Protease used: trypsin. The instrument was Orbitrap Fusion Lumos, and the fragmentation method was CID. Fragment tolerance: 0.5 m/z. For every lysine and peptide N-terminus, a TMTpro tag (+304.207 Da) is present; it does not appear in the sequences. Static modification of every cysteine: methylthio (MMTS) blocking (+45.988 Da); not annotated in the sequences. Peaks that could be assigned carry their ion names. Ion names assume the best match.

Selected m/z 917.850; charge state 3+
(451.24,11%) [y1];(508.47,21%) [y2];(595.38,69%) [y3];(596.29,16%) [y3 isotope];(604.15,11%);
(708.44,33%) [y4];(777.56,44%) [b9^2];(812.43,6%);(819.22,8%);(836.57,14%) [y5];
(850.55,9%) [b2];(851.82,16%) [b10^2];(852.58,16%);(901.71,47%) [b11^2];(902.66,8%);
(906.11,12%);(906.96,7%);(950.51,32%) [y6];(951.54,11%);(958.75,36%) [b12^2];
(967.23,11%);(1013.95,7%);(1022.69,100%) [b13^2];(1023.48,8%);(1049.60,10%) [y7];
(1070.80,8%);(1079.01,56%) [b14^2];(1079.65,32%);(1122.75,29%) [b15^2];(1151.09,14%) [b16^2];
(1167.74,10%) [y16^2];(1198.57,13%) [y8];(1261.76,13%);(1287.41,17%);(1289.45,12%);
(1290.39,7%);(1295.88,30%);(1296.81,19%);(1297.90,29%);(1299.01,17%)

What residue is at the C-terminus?
Lysine, i.e. K.

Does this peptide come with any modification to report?
No, none to report.

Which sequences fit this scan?
LKPFLGSSDCVNQISGK
Assignment confidence: 99%